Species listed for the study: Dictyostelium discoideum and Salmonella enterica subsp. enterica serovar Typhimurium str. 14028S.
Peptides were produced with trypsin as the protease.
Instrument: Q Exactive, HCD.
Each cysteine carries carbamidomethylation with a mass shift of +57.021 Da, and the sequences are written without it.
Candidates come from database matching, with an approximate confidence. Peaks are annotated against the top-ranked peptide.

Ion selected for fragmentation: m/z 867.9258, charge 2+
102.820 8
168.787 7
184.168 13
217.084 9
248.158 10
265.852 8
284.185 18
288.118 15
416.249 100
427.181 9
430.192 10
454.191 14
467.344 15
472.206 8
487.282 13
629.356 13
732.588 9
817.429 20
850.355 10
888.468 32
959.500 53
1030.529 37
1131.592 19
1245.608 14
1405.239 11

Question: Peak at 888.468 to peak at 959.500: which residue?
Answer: The gap equals 71.032 and corresponds to alanine (A), which has a residue mass of 71.037.

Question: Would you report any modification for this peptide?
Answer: Modifications to report: none.

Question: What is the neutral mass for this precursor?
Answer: 1733.837 Da, from (m/z − 1.00728) × 2.

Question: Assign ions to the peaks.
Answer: 217.08 -> b2; 248.16 -> y2; 288.12 -> b3; 416.25 -> y4; 472.21 -> b5-H2O; 487.28 -> y5; 629.36 -> y7; 817.43 -> y9; 888.47 -> y10; 959.50 -> y11; 1030.53 -> y12; 1131.59 -> y13; 1245.61 -> y14

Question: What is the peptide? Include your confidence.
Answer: {"TDATTNTAAASTAAAPATK": "99%"}

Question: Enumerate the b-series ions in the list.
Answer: b2 and b3.

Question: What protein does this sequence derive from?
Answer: RNA-binding region RNP-1 domain-containing protein (DDB_G0284167, Q54Q30, Dictyostelium discoideum), residues 160 to 178.

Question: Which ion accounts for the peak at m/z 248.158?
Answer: m/z: 248.158 | Ion: y2 | Description: the last 2 residues (TK), charge 1+

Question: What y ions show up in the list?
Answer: y2, y4, y5, y7, y9, y10, y11, y12, y13 and y14.